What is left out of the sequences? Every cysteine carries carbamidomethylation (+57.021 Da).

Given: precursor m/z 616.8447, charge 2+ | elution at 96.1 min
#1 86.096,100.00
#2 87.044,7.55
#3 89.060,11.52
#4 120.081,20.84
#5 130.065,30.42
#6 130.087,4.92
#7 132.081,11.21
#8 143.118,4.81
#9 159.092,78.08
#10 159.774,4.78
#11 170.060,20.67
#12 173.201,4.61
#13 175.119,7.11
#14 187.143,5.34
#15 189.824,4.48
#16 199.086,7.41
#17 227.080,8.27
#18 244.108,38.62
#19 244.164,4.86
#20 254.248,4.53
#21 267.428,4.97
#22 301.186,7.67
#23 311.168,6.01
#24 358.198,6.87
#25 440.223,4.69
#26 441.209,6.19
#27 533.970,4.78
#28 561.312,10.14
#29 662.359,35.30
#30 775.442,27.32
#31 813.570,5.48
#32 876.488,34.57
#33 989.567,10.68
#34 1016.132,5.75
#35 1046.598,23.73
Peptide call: WGLTLTWLSR
Probability: 0.99
Competing matches: nothing close
Share of listed intensity explained: 64%
Backbone bonds with an ion: 7 of 9
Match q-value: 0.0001
Order not fixed by the main ion series: W7-S9
Peak annotations: imm(L/I) at 86.096; imm(W) at 159.092; y1 at 175.119; b2 at 244.108; b4-18 at 440.223; y4 at 561.312; y5 at 662.359; y6 at 775.442; y7 at 876.488; y8 at 989.567; y9 at 1046.598

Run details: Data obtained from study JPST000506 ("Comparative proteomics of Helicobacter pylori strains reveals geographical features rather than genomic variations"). Protein digestion was performed with trypsin.